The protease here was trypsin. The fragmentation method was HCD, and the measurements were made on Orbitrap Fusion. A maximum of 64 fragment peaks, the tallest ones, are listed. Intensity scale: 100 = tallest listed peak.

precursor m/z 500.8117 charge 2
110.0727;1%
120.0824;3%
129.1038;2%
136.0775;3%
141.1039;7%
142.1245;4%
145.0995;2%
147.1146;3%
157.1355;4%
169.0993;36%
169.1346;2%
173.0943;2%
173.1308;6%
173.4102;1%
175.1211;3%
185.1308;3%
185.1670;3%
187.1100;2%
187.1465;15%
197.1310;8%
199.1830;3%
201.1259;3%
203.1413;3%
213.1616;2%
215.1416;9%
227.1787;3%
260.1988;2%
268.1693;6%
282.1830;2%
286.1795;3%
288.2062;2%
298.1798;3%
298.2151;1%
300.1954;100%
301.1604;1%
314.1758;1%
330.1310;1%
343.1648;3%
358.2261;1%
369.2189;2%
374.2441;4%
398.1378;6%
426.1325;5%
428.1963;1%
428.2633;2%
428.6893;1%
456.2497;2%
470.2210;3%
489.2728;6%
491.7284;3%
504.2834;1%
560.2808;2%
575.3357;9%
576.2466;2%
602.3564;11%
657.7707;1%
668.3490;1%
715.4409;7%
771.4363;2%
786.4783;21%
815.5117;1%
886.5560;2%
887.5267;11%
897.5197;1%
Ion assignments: 147.1146 y(1), 260.1988 y(2), 374.2441 y(3), 489.2728 y(4), 602.3564 y(5), 715.4409 y(6), 358.2261 y(6)(2+), 786.4783 y(7), 887.5267 y(8), 215.1416 b(2), 286.1795 b(3), 129.1038 y(1)-H2O, 197.1310 b(2)-H2O, 268.1693 b(3)-H2O, 187.1465 a(2), 298.2151 int(ALI), 343.1648 int(IDN), 456.2497 int(LIDN)
Sequences that fit: {"ITALIDNIK": "confident, 99%"}
Modifications: none; Calculated mass: 999.5964 Da; Mass error: +12.4 ppm; Order taken from the database: none